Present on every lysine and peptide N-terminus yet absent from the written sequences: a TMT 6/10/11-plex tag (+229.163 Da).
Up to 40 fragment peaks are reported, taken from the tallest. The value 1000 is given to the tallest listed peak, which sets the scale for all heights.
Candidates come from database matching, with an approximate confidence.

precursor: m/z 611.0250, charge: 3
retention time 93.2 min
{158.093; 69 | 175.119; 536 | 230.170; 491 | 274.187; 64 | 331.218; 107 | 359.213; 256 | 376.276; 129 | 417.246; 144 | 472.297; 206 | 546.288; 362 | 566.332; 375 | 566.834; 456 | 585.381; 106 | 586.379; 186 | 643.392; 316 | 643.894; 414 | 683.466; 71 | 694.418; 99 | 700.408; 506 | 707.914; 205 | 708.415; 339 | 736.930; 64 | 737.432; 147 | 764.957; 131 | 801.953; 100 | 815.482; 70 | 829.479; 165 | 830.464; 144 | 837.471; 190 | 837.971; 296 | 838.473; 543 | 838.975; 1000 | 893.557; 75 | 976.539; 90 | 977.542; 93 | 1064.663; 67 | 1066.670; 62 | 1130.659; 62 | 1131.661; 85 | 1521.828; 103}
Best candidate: ELLDLKDELER (confident)
Mods: only the fixed ones | Formula: C75[13C]8H141N17[15N]2O26 | Monoisotopic mass: 1830.0504 Da | Precursor error: +1.5 ppm | Share of listed intensity explained: 59% | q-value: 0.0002 | Protein: Mitochondrial ribosomal protein L48, isoform A (mRpL48, Q9VQ35) | Position in protein: 161-171 | Precursor neutral mass: 1830.053 Da | Stretches of unproven order: L5-D7, L9-E10
Identified fragments: 175.119 y_1; 417.246 y_3; 546.288 y_4; 1131.661 y_7; 566.332 y_7++; 736.930 y_10++; 359.213 b_1; 472.297 b_2; 585.381 b_3; 700.408 b_4; 643.392 b_7++; 707.914 b_8++; 158.093 y_1-NH3; 331.218 a_1; 586.379 internal DLK; 230.170 cleaved tag; 566.834 y_7++ iso1; 643.894 b_7++ iso1; 708.415 b_8++ iso1

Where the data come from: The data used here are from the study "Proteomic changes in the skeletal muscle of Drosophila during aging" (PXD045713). Source species: Drosophila melanogaster. Experimental condition: run type: fraction series; strain: w1118; material: thorax (skeletal muscle), male; mixed conditions: age 1 week and 8 weeks; fraction: 13. Cleavage enzyme: trypsin. Mass spectrometer Orbitrap Fusion, fragmentation HCD.